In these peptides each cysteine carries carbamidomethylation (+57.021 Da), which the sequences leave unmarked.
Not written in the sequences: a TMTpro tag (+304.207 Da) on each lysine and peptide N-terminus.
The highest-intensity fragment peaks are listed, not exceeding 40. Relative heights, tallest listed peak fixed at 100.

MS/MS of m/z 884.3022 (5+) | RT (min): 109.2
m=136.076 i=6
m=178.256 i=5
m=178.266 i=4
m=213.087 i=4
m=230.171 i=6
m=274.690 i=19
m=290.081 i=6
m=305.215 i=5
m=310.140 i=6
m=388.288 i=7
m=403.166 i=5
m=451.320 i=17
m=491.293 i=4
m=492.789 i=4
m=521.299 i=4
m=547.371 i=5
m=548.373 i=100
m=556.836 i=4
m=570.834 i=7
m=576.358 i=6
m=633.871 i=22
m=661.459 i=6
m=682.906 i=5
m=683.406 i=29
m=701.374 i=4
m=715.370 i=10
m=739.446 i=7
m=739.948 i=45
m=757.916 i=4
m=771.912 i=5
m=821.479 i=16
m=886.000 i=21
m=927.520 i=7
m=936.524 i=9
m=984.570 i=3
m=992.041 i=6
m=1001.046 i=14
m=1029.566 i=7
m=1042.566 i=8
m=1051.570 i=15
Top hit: WLKDDVLYETETPPDLEKGVCELLIPK (prob. 99%)
Chemical formula: C178[13C]28H330N36[15N]8O58S
Bond coverage: 13 of 26
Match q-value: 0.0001
Protein match: Myomesin 2 (Myom2, Q14BI5)
Taxon: Mus musculus
Observed mass: 4416.475 Da
Order taken from the database: L2-D4, P13-L24
Explained peaks:
m=136.076 i=6 (immonium Y)
m=178.256 i=5 (n/a)
m=178.266 i=4 (n/a)
m=213.087 i=4 (internal-PD)
m=230.171 i=6 (n/a)
m=274.690 i=19 (y2^2+)
m=290.081 i=6 (internal-CE)
m=305.215 i=5 (tag ion)
m=310.140 i=6 (internal-PPD)
m=388.288 i=7 (n/a)
m=403.166 i=5 (internal-CEL)
m=451.320 i=17 (y1)
m=491.293 i=4 (b1)
m=492.789 i=4 (n/a)
m=521.299 i=4 (n/a)
m=547.371 i=5 (n/a)
m=548.373 i=100 (y2)
m=556.836 i=4 (n/a)
m=570.834 i=7 (n/a)
m=576.358 i=6 (b4^2+)
m=633.871 i=22 (b5^2+)
m=661.459 i=6 (y3)
m=682.906 i=5 (n/a)
m=683.406 i=29 (b6^2+)
m=701.374 i=4 (n/a)
m=715.370 i=10 (n/a)
m=739.446 i=7 (n/a)
m=739.948 i=45 (b7^2+)
m=757.916 i=4 (n/a)
m=771.912 i=5 (n/a)
m=821.479 i=16 (b8^2+)
m=886.000 i=21 (b9^2+)
m=927.520 i=7 (b10-H2O^2+)
m=936.524 i=9 (b10^2+)
m=984.570 i=3 (internal-PPDLEK)
m=992.041 i=6 (b11-H2O^2+)
m=1001.046 i=14 (b11^2+)
m=1029.566 i=7 (n/a)
m=1042.566 i=8 (b12-H2O^2+)
m=1051.570 i=15 (b12^2+)

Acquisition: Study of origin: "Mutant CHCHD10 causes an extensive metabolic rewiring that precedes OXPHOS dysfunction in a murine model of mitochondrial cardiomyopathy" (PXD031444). Origin (species): Mus musculus. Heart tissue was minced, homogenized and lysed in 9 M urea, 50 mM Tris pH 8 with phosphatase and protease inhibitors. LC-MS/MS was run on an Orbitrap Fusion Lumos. Sample details: material: heart. The digesting enzyme was trypsin. Acquisition: HCD on Orbitrap Fusion Lumos.